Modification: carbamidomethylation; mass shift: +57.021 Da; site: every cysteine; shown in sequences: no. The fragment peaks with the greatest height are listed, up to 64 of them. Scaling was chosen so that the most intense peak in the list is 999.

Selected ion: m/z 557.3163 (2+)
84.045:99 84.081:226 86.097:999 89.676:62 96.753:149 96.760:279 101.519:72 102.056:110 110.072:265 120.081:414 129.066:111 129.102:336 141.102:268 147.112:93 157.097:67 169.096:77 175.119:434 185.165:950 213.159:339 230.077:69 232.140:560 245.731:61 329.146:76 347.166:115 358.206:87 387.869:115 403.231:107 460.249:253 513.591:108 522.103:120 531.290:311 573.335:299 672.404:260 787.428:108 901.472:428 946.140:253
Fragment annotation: 175.119 y1+ +R | 232.140 y2+ +G | 347.166 y3+ +D | 460.249 y4+ +L | 573.335 y5+ +I | 672.404 y6+ +V | 787.428 y7+ +D | 901.472 y8+ +N | 213.159 b2+ +VL | 185.165 a2+ | 230.077 internal ND | 329.146 internal NDV | 86.097 immonium L/I
Plausible peptides:
* VLNDVILDGR 99%
Modified residues: none | Chemical formula: C48H84N14O16 | Matched intensity: 56% | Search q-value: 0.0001 | From protein: Dolichyl-diphosphooligosaccharide--protein glycosyltransferase subunit 2 (TRIADDRAFT_64329, B3SAA0) | Protein positions: 108-117

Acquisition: The sample is from Trichoplax sp. H2. Sample conditions: material: whole animals. For digestion, trypsin was used. Note that the data were acquired on Q Exactive with HCD fragmentation.